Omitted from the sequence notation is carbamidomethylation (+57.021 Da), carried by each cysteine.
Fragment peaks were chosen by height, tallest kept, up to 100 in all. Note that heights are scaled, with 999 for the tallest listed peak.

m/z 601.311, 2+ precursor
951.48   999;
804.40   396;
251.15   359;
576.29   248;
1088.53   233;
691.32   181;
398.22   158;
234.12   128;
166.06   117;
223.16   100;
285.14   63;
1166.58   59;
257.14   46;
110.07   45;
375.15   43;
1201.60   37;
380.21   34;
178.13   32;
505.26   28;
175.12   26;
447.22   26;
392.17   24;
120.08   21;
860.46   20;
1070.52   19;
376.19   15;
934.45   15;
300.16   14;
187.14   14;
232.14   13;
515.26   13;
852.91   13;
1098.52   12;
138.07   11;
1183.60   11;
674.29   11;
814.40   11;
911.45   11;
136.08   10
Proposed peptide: LHFLDAICGR - 99%
Modifications: only the fixed ones
Chemical formula: C53H84N16O14S
Calculated mass: 1200.6074 Da
Share of listed intensity explained: 85%
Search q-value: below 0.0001
Protein match: Uncharacterized protein (g.29678, A0A1B6ENC0)
Protein positions: 82-91
What each peak is:
y8	951.48
y7	804.40
b2	251.15
y5	576.29
y9	1088.53
y6	691.32
b3	398.22
a2	223.16
int. HF	285.14
int. HF-28	257.14
y3-17	375.15
b3-18	380.21
y4	505.26
y1	175.12
int. FLDA	447.22
y3	392.17
imm(F)	120.08
y9-18	1070.52
int. FLD	376.19
y8-17	934.45
int. LDA	300.16
y2	232.14
y6-17	674.29

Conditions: Sample details: organism: Cuerna striata; material: spermatostyles (pooled from several males); extract: SDS-PAGE gel slice, in-gel tryptic digest; fraction: gel slice 2. For digestion, trypsin was used. Acquired on Orbitrap Fusion Lumos.